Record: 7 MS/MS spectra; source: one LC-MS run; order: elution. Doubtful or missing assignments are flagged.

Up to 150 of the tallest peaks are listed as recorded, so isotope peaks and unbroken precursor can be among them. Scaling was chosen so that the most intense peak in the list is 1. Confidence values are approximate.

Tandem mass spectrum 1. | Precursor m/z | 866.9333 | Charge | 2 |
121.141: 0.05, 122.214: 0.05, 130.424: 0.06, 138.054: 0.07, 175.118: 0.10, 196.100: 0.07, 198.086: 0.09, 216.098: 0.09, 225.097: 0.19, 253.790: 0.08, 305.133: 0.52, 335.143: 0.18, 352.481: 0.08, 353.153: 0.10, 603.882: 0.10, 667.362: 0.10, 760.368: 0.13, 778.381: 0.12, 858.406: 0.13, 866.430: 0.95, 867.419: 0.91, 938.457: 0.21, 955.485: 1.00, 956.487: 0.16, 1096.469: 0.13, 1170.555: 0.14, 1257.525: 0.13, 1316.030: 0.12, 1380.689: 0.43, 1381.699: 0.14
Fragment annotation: 198.086 int SQ-18; 216.098 int SQ; 225.097 b2; 335.143 b3-18; 353.153 b3; 760.368 b7-18; 778.381 b7; 858.406 precursor-17^2; 938.457 y9-17; 955.485 y9; 956.487 y9 isotope; 1170.555 y11; 1380.689 y13; 1381.699 y13 isotope
Leading candidate: HSQPISQPPDVTNNAK
Certainty: good

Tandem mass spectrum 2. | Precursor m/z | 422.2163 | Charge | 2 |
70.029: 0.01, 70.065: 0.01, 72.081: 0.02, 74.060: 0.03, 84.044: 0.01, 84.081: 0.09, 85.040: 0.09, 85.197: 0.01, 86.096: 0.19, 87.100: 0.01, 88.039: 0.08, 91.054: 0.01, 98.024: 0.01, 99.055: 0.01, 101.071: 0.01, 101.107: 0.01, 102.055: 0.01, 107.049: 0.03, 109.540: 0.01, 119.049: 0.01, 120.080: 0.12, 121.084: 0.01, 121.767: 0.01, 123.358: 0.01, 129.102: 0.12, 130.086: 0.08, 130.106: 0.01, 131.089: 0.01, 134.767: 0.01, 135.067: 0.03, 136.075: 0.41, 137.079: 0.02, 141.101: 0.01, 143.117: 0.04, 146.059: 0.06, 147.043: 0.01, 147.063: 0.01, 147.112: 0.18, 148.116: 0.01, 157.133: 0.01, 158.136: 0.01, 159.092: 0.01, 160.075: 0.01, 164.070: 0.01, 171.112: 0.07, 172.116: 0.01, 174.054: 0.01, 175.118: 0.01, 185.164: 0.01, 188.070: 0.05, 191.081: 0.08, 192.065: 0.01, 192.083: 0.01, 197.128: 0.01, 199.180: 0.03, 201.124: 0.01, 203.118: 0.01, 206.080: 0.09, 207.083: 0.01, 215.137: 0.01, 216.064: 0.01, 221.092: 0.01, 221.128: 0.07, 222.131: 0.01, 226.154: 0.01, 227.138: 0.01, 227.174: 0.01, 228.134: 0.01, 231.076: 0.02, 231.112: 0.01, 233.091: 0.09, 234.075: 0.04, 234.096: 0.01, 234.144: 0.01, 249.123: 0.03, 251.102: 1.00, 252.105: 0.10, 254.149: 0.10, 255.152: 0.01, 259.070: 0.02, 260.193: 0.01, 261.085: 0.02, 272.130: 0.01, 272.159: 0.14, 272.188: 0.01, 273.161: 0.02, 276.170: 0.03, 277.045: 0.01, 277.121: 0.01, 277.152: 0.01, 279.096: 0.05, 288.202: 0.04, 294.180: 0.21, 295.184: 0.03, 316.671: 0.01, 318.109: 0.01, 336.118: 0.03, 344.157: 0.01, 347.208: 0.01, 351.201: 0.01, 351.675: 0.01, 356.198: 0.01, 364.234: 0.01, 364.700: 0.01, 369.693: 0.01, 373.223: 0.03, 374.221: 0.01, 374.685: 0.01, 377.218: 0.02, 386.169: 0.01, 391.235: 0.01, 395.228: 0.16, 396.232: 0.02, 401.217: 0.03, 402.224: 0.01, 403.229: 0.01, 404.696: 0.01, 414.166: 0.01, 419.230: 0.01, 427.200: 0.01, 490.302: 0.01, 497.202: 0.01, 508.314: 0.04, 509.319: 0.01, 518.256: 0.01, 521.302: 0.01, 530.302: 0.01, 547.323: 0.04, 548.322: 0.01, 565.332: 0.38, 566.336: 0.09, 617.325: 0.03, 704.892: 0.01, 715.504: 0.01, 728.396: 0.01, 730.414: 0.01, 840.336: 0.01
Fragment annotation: 74.060 imm. T; 84.081 imm. K-17; 86.096 imm. L/I; 87.100 imm. L/I isotope; 88.039 a1; 101.107 imm. K; 120.080 imm. F; 121.084 imm. F isotope; 129.102 y1-18; 130.086 y1-17; 130.106 y1-18 isotope; 131.089 y1-17 isotope; 136.075 imm. Y; 137.079 imm. Y isotope; 143.117 int GL-28; 147.112 y1; 148.116 y1 isotope; 171.112 int GL; 172.116 int GL isotope; 197.128 int LT-18; 215.137 int LT; 221.092 int YG; 221.128 int TF-28; 222.131 int TF-28 isotope; 231.112 int TF-18; 249.123 int TF; 251.102 a2; 252.105 a2 isotope; 254.149 int GLT-18; 255.152 int GLT-18 isotope; 261.085 b2-18; 272.159 int GLT; 273.161 int GLT isotope; 276.170 y2-18; 277.152 y2-17; 279.096 b2; 294.180 y2; 295.184 y2 isotope; 318.109 b3-18; 336.118 b3; 364.700 y6^2; 377.218 y3-18; 395.228 y3; 396.232 y3 isotope; 419.230 int GLTF; 490.302 y4-18; 508.314 y4; 509.319 y4 isotope; 547.323 y5-18; 548.322 y5-18 isotope; 565.332 y5; 566.336 y5 isotope; 728.396 y6
Leading candidate: DYGLTFK
Certainty: firm

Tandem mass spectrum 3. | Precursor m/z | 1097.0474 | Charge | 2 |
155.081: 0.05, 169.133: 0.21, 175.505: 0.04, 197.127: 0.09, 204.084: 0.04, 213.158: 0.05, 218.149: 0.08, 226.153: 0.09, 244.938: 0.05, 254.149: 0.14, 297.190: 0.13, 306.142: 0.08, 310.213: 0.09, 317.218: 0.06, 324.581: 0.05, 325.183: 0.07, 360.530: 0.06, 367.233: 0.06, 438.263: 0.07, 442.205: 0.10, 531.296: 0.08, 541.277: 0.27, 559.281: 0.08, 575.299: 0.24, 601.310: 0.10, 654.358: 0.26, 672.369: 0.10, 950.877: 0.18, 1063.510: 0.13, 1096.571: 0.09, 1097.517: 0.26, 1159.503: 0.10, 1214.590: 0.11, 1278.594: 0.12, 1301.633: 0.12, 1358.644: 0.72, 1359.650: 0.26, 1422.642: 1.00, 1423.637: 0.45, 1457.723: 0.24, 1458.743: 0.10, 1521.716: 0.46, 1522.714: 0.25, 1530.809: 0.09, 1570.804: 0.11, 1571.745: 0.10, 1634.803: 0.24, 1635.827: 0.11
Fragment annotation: 155.081 int GP; 169.133 int PV-28; 197.127 int PV; 213.158 int VL; 218.149 y2; 254.149 int GPV; 306.142 b3; 310.213 int PVL; 317.218 y3; 325.183 int AGPV; 367.233 int GPVL; 442.205 b5-18; 541.277 b6-18; 559.281 b6; 575.299 y5; 654.358 b7-18; 672.369 b7; 1063.510 y10; 1214.590 y12-64; 1278.594 y12; 1301.633 y13-64; 1358.644 y14-64; 1359.650 y14-64 isotope; 1422.642 y14; 1423.637 y14 isotope; 1457.723 y15-64; 1521.716 y15; 1522.714 y15 isotope; 1570.804 y16-64; 1634.803 y16
Leading candidate: SFAGPVLVGSSQGGM[+15.9949]NIEEVAK
Certainty: good

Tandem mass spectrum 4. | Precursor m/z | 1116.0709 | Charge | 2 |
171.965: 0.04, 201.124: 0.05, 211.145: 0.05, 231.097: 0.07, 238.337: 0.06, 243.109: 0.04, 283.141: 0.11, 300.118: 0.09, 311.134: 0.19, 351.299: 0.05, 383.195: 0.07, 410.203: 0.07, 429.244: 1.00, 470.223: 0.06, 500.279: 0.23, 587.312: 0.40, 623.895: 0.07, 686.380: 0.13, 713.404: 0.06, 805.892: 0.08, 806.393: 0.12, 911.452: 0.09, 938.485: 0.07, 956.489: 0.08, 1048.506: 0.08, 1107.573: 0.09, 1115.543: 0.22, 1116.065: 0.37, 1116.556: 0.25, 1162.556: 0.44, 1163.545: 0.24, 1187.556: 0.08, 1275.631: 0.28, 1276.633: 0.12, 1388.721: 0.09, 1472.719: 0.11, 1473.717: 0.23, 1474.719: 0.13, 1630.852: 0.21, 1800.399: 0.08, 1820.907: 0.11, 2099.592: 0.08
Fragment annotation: 201.124 int VT; 231.097 int TE; 243.109 int NQ; 283.141 int PGQ; 383.195 b4-18; 429.244 y4; 470.223 b5-18; 500.279 y5; 587.312 y6; 686.380 y7; 938.485 b9-18; 1048.506 y10; 1116.065 precursor^2; 1162.556 y11; 1275.631 y12; 1276.633 y12 isotope; 1388.721 y13
Leading candidate: AVTESINQLINTC[+57.0215]TVSAPGQK
Certainty: good

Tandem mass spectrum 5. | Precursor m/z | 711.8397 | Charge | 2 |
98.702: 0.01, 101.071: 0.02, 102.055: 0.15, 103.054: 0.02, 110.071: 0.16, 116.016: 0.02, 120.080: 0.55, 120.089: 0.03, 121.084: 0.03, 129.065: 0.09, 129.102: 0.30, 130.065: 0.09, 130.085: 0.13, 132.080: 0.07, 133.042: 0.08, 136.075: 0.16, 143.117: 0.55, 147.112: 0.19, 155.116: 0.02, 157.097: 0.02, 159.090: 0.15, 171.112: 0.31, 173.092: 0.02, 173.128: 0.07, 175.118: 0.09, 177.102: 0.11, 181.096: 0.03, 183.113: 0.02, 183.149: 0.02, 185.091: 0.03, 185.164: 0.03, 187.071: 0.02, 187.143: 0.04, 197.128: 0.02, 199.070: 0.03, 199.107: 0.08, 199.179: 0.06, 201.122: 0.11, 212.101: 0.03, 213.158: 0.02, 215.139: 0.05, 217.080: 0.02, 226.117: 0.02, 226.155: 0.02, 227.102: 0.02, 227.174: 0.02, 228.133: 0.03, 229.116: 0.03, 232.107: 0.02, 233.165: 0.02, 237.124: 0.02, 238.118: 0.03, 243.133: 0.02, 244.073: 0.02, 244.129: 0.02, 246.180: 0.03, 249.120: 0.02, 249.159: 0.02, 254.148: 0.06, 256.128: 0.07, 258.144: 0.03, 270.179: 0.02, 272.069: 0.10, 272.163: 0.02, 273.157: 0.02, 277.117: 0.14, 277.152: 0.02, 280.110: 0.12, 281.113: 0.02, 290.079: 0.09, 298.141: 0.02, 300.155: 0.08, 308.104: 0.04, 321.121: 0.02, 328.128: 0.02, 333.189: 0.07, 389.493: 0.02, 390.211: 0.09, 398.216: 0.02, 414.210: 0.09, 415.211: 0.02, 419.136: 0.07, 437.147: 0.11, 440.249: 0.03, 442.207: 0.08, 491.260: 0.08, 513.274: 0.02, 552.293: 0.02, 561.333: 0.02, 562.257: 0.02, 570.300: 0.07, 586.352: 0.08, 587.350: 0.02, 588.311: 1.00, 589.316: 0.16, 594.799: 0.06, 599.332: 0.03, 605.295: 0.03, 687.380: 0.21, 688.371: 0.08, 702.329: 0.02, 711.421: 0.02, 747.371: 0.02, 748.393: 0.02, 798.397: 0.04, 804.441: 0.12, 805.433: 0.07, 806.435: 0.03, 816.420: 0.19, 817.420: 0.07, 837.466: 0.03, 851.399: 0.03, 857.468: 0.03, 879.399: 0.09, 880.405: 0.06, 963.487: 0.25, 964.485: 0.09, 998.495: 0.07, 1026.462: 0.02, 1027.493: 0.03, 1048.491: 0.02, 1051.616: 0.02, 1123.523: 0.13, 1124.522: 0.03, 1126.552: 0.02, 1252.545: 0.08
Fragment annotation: 102.055 imm. E; 120.080 imm. F; 121.084 imm. F isotope; 129.102 y1-18; 130.085 y1-17; 133.042 imm. C(cam); 143.117 a2; 147.112 y1; 159.090 imm. W; 171.112 b2; 181.096 int PT-18; 197.128 int VP; 199.107 int PT; 201.122 int EV-28; 215.139 int LE-28; 229.116 int EV; 238.118 int PTG-18; 243.133 int LE; 249.120 int FE-28; 256.128 int PTG; 272.069 int EC[+57.0215]-18; 272.163 a3; 277.117 int FE; 280.110 int C[+57.0215]F-28; 281.113 int C[+57.0215]F-28 isotope; 290.079 int EC[+57.0215]; 300.155 b3; 308.104 int C[+57.0215]F; 333.189 y2; 390.211 y3; 419.136 int EC[+57.0215]F-18; 437.147 int EC[+57.0215]F; 442.207 int PTGW; 491.260 y4; 562.257 y9^2; 570.300 y5-18; 588.311 y5; 589.316 y5 isotope; 687.380 y6; 816.420 y7; 817.420 y7 isotope; 963.487 y8; 964.485 y8 isotope; 1123.523 y9; 1124.522 y9 isotope; 1252.545 y10
Leading candidate: GLEC[+57.0215]FEVPTGWK
Certainty: firm

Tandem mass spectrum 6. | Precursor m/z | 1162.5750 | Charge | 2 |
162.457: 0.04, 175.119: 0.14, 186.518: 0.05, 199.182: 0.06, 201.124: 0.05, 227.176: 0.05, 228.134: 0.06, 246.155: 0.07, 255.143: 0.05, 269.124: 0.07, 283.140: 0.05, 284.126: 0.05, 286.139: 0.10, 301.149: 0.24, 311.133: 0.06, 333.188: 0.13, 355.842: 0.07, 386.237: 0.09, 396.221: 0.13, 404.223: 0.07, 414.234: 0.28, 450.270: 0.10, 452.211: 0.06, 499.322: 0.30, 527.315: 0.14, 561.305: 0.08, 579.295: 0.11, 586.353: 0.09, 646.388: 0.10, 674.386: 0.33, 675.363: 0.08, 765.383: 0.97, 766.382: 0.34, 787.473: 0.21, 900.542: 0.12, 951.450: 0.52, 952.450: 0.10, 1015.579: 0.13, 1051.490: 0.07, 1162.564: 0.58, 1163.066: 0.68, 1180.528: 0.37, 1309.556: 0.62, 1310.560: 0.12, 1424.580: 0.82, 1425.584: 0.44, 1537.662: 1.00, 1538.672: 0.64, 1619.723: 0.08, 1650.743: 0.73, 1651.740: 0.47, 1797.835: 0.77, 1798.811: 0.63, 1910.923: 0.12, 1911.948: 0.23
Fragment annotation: 175.119 y1; 199.182 int LL-28; 227.176 int LL; 246.155 y2; 283.140 b3-18; 284.126 b3-17; 286.139 int GDL; 301.149 b3; 386.237 a4; 396.221 b4-18; 414.234 b4; 499.322 a5; 527.315 b5; 579.295 y4; 646.388 a6; 674.386 b6; 765.383 y5; 766.382 y5 isotope; 787.473 b7; 900.542 b8; 951.450 y7; 952.450 y7 isotope; 1015.579 b9; 1162.564 precursor^2; 1163.066 precursor^2 isotope; 1180.528 y9; 1309.556 y10; 1310.560 y10 isotope; 1424.580 y11; 1425.584 y11 isotope; 1537.662 y12; 1538.672 y12 isotope; 1650.743 y13; 1651.740 y13 isotope; 1797.835 y14; 1910.923 y15
Leading candidate: KGDLLFLLDENDADWWFAR
Certainty: firm

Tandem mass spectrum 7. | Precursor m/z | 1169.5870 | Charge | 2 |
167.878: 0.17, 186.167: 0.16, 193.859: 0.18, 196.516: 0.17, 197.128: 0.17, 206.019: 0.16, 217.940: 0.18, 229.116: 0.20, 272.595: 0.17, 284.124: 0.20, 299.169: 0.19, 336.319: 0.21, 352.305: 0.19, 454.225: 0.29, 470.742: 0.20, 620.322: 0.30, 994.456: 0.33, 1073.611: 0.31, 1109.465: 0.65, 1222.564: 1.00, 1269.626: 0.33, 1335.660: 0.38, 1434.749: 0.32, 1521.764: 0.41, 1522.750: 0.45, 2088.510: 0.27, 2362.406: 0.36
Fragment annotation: 994.456 y9; 1222.564 y11; 1335.660 y12; 1434.749 y13; 1521.764 y14
Leading candidate: GFLEAEGLSVLLDC[+57.0215]VDTLSSGR
Certainty: tentative

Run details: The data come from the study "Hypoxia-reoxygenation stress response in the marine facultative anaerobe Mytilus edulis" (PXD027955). The material is from Mytilus edulis. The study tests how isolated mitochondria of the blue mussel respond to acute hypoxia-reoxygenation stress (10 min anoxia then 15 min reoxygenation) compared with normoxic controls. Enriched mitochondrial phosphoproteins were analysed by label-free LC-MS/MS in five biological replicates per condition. The sample: material: digestive gland mitochondria; extract: phosphoprotein enrichment; treatment: hypoxia-reoxygenation (10 min anoxia, 15 min reoxygenation). Digest: trypsin. Acquisition was done on Q Exactive.